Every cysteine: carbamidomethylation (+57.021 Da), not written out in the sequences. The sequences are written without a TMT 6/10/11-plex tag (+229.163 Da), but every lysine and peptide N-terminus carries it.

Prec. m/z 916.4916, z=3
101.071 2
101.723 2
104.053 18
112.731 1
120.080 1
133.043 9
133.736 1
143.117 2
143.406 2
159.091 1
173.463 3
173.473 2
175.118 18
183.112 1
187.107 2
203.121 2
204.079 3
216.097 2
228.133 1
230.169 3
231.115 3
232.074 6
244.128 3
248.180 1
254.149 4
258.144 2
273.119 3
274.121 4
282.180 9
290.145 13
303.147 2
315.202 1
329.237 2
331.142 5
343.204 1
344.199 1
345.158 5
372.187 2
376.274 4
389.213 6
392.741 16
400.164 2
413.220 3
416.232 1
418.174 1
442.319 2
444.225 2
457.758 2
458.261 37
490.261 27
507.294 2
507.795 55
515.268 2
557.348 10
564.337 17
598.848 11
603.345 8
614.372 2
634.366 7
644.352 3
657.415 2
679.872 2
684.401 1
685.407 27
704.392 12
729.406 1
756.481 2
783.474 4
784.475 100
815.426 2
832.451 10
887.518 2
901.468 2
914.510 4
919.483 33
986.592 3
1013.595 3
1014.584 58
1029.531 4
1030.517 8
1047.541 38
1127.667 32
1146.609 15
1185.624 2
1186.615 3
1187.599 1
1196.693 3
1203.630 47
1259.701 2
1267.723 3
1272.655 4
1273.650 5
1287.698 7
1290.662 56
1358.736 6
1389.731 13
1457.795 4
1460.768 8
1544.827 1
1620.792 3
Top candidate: VLDGAVMVLCAVSGVQSQTITVDR 0.99
Modifications: only the fixed ones | Molecular formula: C114[13C]4H204N31[15N]O38S2 | Theoretical neutral mass: 2746.4560 Da | Precursor error: -1.1 ppm | Backbone bonds with an ion: 22 of 23 | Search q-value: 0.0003 | Observed mass: 2746.453 Da
Fragment annotation:
mz,ion
175.12,y1+ +R
290.15,y2+ +D
389.21,y3+ +V
490.26,y4+ +T
603.35,y5+ +I
704.39,y6+ +T
832.45,y7+ +Q
919.48,y8+ +S
1047.54,y9+ +Q
1146.61,y10+ +V
1203.63,y11+ +G
1290.66,y12+ +S
1389.73,y13+ +V
1460.77,y14+ +A
1620.79,y15+ +C
329.24,b1+ +V
442.32,b2+ +L
557.35,b3+ +D
614.37,b4+ +G
685.41,b5+ +A
784.48,b6+ +V
1014.58,b8+ +MV
1127.67,b9+ +L
1287.70,b10+ +C
1358.74,b11+ +A
1457.80,b12+ +V
1544.83,b13+ +S
273.12,y2-NH3+
372.19,y3-NH3+
815.43,y7-NH3+
901.47,y8-H2O+
1029.53,y9-H2O+
1030.52,y9-NH3+
515.27,y9-H2O++
1185.62,y11-H2O+
1186.62,y11-NH3+
1272.66,y12-H2O+
657.42,a5+
756.48,a6+
986.59,a8+
1259.70,a10+
187.11,VS internal
203.12,VM-CO internal
204.08,CA-CO internal
216.10,QS internal
228.13,VQ internal
231.12,VM internal
232.07,CA internal
244.13,VSG internal
258.14,AVS internal
274.12,LC internal
331.14,CAV internal
344.20,MVL internal
345.16,LCA internal
418.17,CAVS internal
444.23,VLCA internal
101.07,Imm-Q
104.05,Imm-M
133.04,Imm-C(cam)
230.17,whole tag
1273.65,y12-H2O+ isotope

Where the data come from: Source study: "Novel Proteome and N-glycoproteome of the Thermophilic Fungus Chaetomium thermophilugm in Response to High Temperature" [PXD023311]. Sample from Thermochaetoides thermophila. The sample: strain: CGMCC 3.17990; material: mycelium; medium: CCM medium; time: 3 days growth; temperature: 30, 50 and 55 °C mixed in one TMT set; fraction: 8. Proteolysis was carried out with trypsin. MS/MS on Q Exactive Plus, fragmentation by HCD.